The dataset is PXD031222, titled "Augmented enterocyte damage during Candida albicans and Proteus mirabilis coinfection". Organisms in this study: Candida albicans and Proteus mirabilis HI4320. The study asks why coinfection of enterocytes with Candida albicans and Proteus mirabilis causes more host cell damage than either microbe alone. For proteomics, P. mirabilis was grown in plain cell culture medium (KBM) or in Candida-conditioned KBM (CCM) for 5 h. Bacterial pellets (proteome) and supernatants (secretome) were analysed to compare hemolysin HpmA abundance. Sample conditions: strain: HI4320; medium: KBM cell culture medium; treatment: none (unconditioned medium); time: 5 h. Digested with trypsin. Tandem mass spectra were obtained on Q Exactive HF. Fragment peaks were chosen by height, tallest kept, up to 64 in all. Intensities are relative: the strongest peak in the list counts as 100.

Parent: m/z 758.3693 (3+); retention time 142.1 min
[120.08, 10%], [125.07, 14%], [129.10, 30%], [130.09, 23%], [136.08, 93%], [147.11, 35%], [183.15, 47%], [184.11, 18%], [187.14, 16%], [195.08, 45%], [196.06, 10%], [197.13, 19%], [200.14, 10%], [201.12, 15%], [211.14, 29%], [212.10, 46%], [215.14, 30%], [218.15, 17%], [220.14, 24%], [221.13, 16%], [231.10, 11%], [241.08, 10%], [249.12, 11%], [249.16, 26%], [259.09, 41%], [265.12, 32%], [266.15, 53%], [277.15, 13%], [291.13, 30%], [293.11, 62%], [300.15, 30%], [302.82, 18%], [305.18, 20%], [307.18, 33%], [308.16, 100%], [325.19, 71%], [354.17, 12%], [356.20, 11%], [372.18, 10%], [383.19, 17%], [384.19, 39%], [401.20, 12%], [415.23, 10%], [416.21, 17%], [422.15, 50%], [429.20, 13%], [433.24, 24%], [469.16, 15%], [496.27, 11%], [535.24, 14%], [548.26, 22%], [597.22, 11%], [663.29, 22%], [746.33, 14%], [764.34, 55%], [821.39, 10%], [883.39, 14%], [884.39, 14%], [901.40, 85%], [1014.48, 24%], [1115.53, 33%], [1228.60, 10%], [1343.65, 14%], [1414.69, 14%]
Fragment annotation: y1 at 147.11, y2 at 218.15, y3 at 305.18, y4 at 433.24, y5 at 548.26, y6 at 663.29, y7 at 764.34, y8 at 901.40, y9 at 1014.48, y10 at 1115.53, y11 at 1228.60, y12 at 1343.65, y13 at 1414.69, b2 at 212.10, b3 at 325.19, b6 at 746.33, y1-H2O at 129.10, y1-NH3 at 130.09, y2-H2O at 200.14, y2-NH3 at 201.12, y4-H2O at 415.23, y4-NH3 at 416.21, y8-H2O at 883.39, b2-NH3 at 195.08, b3-H2O at 307.18, b3-NH3 at 308.16, a2 at 184.11, int. PL-CO at 183.15, int. IT-CO at 187.14, int. IT-H2O at 197.13, int. PL at 211.14, int. IT at 215.14, int. EE-CO at 231.10, int. EE-H2O at 241.08, int. LY-CO at 249.16, int. EE at 259.09, int. YE-CO at 265.12, int. LY at 277.15, int. YE at 293.11, int. IAD at 300.15, int. EEI at 372.18, int. ADIT at 401.20, int. YEE at 422.15, int. EIAD at 429.20, int. HTDD at 469.16, int. LYEE at 535.24, Y immonium at 136.08, y8-H2O isotope at 884.39
Likeliest peptide: NPLYEEIADITIHTDDQSAK, probability 99%
Modifications: none | Formula: C98H153N25O37 | Intensity explained: 83% | Cleavages seen: 16 of 19 | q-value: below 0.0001 | Species: Proteus mirabilis | Measured neutral mass: 2272.086 Da